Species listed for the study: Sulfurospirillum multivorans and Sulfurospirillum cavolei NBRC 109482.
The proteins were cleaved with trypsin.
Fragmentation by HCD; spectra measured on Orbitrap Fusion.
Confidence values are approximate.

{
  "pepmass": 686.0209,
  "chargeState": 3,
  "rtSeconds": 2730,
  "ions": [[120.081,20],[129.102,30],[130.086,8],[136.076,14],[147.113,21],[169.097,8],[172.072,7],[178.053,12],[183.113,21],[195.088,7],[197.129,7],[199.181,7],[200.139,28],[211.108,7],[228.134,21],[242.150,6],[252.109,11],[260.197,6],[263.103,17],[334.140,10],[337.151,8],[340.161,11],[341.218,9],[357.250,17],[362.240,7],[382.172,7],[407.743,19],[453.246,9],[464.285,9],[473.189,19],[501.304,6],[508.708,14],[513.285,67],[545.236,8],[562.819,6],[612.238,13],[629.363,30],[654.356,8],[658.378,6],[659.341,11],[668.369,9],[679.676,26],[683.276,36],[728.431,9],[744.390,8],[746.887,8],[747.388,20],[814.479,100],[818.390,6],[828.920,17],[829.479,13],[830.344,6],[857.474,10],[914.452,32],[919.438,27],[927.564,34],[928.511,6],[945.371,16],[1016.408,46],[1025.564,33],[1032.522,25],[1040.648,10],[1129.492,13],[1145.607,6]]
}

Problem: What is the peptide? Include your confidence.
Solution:
* NHDSSAAFDAILPNQISKK 99%

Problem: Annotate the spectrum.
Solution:
imm. F: 120.08
y1-18: 129.10
y1-17: 130.09
y1: 147.11
b2: 252.11
internal AFD: 334.14
internal PNQ: 340.16
y3: 362.24
y7^2: 407.74
internal LPNQ: 453.25
y8^2: 464.29
b9^2: 473.19
b10^2: 508.71
b6: 612.24
internal PNQISK: 668.37
b7: 683.28
y7: 814.48
b8: 830.34
y8: 927.56
b9: 945.37
b10: 1016.41
y9: 1040.65
b11: 1129.49

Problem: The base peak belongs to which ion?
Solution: At m/z 814.479: y7, corresponding to the last 7 residues (PNQISKK), charge 1+.

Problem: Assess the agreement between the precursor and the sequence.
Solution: With a calculated m/z of 686.0201, the error comes to +1.1 ppm.

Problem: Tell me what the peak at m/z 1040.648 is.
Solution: You are looking at y9 at m/z 1040.648, which corresponds to the last 9 residues (ILPNQISKK), charge 1+.